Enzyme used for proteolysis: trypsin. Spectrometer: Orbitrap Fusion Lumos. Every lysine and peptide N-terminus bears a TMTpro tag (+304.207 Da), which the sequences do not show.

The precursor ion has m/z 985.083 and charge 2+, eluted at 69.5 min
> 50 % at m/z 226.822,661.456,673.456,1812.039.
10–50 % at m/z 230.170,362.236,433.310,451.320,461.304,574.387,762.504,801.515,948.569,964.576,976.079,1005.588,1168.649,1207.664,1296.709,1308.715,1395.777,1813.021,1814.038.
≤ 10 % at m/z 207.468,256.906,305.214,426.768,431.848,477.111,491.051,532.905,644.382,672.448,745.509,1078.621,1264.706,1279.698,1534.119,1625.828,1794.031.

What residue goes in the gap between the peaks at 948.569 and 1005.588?
The distance between the peaks is 57.019, which fits the residue mass of glycine (G), 57.021.

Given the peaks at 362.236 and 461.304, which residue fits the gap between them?
The residue matching the gap of 99.068 is valine (V), residue mass 99.068.

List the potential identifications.
1) GVIVQYGGQ[Deamidated]TPLK	99%

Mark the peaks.
451.320 -> y1, 661.456 -> y3, 762.504 -> y4, 948.569 -> y6, 1005.588 -> y7, 1168.649 -> y8, 1296.709 -> y9, 1395.777 -> y10, 362.236 -> b1, 461.304 -> b2, 574.387 -> b3, 673.456 -> b4, 801.515 -> b5, 964.576 -> b6, 1078.621 -> b8, 1207.664 -> b9, 1308.715 -> b10, 433.310 -> a2, 976.079 -> prec-H2O^2, 305.214 -> tag ion

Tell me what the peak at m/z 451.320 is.
m/z 451.320 is assigned as y1, that is, the last residue (K), charge 1+.

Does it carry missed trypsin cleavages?
No.

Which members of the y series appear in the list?
y1, y3, y4, y6, y7, y8, y9 and y10.

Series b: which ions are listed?
b1, b2, b3, b4, b5, b6, b8, b9 and b10.